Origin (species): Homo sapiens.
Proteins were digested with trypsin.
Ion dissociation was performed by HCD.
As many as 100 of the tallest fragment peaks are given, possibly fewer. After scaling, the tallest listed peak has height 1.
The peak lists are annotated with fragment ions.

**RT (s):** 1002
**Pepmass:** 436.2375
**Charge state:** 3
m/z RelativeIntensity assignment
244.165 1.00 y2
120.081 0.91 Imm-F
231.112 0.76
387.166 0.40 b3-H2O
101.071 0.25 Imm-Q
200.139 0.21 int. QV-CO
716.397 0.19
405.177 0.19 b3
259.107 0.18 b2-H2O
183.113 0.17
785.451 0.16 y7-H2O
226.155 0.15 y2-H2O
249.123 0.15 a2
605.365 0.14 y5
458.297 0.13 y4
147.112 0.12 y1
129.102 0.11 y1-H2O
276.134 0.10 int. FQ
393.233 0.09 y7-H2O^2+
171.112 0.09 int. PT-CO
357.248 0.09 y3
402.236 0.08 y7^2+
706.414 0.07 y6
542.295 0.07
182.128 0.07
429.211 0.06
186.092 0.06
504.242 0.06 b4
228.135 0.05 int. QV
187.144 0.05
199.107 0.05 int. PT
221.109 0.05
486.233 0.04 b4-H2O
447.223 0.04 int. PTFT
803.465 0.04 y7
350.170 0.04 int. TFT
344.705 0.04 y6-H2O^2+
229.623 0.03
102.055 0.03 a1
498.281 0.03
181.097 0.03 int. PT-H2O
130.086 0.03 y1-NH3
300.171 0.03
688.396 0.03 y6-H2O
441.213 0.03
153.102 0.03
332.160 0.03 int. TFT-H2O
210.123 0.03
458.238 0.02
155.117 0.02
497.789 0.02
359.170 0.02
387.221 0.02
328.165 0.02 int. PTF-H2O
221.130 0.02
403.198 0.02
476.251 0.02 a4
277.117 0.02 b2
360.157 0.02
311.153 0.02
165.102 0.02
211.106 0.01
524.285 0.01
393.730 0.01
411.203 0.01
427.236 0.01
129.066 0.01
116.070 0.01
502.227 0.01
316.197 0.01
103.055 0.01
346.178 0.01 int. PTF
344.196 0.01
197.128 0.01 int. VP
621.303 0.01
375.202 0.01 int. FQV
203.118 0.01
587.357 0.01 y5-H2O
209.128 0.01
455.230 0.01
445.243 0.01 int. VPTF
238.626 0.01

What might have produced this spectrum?
#1 EFQVPTFTIPK (99%)

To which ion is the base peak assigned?
m/z 244.165: y2, the last 2 residues (PK), charge 1+.